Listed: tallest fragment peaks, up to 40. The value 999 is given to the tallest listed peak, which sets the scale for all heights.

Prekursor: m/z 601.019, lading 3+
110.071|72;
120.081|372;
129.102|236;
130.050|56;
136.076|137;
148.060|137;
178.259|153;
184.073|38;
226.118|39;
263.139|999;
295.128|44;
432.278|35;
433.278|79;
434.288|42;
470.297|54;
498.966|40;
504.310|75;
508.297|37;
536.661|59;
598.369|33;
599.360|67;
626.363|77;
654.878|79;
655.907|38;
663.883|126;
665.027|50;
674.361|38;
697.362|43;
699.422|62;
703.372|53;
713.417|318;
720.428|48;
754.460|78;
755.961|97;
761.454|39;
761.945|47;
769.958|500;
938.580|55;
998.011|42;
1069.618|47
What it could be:
#1 LDRQIKAIMKEVIPF	very strong, 99%
Modifications: none | Calculated monoisotopic mass: 1800.0332 Da | Bonds covered: 8 of 14 | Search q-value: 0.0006 | Taxon: Homo sapiens | Precursor neutral mass: 1800.035 Da | Order not shown by the fragments: L1-I5, A7-I8, P14-F15
Ions assigned: 120.081 -> imm. F, 263.139 -> y2+, 470.297 -> int. KEVI, 598.369 -> a5+, 599.360 -> b10++, 626.363 -> b5+, 654.878 -> b11-H2O++, 663.883 -> b11++, 713.417 -> b12++, 754.460 -> b6+, 769.958 -> b13++, 938.580 -> b8+, 1069.618 -> b9+

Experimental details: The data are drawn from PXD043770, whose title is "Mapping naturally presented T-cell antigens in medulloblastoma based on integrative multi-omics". The origin of the sample is Homo sapiens. Experimental condition: material: brain tumor tissue; clinical group: medulloblastoma; extract: HLA class II immunoprecipitation (Tü39 and L243). Which protease was used? None; the peptides were measured undigested. Run on Orbitrap Fusion Lumos, fragmented with HCD.